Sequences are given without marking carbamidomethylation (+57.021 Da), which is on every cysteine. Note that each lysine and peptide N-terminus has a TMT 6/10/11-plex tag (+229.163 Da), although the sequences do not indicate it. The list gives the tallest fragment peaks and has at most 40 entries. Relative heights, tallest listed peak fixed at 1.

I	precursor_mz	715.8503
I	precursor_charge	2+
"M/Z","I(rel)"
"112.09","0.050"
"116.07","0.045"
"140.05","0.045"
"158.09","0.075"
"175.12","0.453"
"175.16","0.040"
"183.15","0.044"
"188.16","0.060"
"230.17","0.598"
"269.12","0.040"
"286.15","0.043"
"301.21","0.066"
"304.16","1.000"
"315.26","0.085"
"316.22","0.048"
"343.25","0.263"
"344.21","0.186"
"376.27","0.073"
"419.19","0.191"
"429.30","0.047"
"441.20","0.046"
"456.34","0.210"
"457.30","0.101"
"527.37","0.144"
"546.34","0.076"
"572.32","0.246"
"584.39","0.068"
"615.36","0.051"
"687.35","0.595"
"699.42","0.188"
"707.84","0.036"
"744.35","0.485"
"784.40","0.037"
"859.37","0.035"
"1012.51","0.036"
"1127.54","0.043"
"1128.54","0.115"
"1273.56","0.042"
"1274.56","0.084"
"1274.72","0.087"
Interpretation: NLDDPIDDER (confident, 99%)
Mods: only the fixed ones | Calculated mass: 1429.6888 Da | Precursor error: -1.9 ppm | Explained intensity: 69% | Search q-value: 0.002 | Order not fixed by the main ion series: I6-D7
Matched peaks: 304.16 (y2); 230.17 (intact tag); 687.35 (b4); 744.35 (y6); 175.12 (y1); 572.32 (b3); 419.19 (y3); 344.21 (b1); 457.30 (b2); 158.09 (y1-NH3); 112.09 (imm(R-NH3)); 316.22 (a1); 429.30 (a2); 441.20 (internal-LDDP); 1127.54 (b8); 286.15 (y2-H2O); 784.40 (b5); 1012.51 (b7)

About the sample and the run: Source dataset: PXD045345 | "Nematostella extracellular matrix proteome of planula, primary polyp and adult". Taxon: Nematostella vectensis. Conditions of this sample: material: decellularized mesoglea (extracellular matrix). Proteolysis was carried out with trypsin. Tandem mass spectra were obtained on Q Exactive.